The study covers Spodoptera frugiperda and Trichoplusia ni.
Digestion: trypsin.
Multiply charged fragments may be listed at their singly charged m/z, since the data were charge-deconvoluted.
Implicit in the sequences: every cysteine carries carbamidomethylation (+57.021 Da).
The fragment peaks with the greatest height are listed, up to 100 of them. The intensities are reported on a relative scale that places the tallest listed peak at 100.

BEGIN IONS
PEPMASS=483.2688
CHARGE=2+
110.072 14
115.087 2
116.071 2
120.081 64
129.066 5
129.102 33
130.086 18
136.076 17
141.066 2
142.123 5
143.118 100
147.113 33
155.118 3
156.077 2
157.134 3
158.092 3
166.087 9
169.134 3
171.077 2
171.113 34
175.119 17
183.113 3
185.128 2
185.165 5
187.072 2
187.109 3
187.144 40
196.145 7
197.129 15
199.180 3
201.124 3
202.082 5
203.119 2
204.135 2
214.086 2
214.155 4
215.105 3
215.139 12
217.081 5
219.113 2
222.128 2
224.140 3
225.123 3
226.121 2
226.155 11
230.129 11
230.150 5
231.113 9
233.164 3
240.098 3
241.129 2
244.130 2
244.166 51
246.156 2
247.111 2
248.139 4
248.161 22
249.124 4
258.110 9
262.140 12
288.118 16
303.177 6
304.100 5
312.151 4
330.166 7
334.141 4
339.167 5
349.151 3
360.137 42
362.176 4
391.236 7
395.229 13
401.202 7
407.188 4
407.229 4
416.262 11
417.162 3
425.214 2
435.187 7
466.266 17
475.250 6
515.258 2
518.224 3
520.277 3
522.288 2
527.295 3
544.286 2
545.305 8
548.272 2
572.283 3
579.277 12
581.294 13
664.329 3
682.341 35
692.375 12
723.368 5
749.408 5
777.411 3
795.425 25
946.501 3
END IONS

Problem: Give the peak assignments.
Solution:
mz,ion
120.081,imm(F)
129.102,y1-H2O
130.086,y1-NH3
143.118,a2
147.113,y1
171.113,b2
225.123,y4-NH3^2
230.150,y2-H2O
248.161,y2
288.118,internal-TDA
330.166,internal-ITD
334.141,internal-DAF
395.229,y3
401.202,internal-ITDA
435.187,internal-TDAF
466.266,y4
581.294,y5
664.329,y6-H2O
682.341,y6
777.411,y7-H2O
795.425,y7

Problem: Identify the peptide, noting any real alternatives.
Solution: AVITDAFTK (prob. 99%)